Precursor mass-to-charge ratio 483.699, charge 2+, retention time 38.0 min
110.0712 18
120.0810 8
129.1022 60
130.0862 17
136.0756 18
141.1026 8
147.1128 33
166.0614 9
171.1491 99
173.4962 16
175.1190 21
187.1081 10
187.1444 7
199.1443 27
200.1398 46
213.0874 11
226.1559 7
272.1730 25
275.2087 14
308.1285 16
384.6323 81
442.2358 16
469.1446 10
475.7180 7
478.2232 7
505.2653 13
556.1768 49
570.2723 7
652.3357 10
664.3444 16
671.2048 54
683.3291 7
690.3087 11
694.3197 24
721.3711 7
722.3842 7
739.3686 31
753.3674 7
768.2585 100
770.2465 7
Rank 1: VVPDSC[Carboxymethyl]C[Carboxymethyl]K
Confidence in the match: firm, 99%
Explained intensity: 59% | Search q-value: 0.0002 | Source protein: CD151 antigen (CD151, P48509) | Organism: Homo sapiens
Explained peaks:
110.0712 18 none
120.0810 8 none
129.1022 60 y1-H2O
130.0862 17 y1-NH3
136.0756 18 none
141.1026 8 none
147.1128 33 y1
166.0614 9 none
171.1491 99 a2
173.4962 16 none
175.1190 21 none
187.1081 10 none
187.1444 7 none
199.1443 27 b2
200.1398 46 none
213.0874 11 int(PD)
226.1559 7 none
272.1730 25 none
275.2087 14 none
308.1285 16 y2
384.6323 81 y6(2+)
442.2358 16 none
469.1446 10 y3
475.7180 7 none
478.2232 7 none
505.2653 13 none
556.1768 49 y4
570.2723 7 none
652.3357 10 none
664.3444 16 none
671.2048 54 y5
683.3291 7 none
690.3087 11 none
694.3197 24 none
721.3711 7 none
722.3842 7 none
739.3686 31 none
753.3674 7 none
768.2585 100 y6
770.2465 7 none

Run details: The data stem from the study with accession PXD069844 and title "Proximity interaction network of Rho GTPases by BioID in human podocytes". Taxon: Homo sapiens. Sample details: material: immortalized podocytes, streptavidin pulldown; treatment: BioID bait Rac1; genotype: nucleotide-free mutant. Protein digestion was performed with trypsin. The instrument used was Orbitrap Fusion.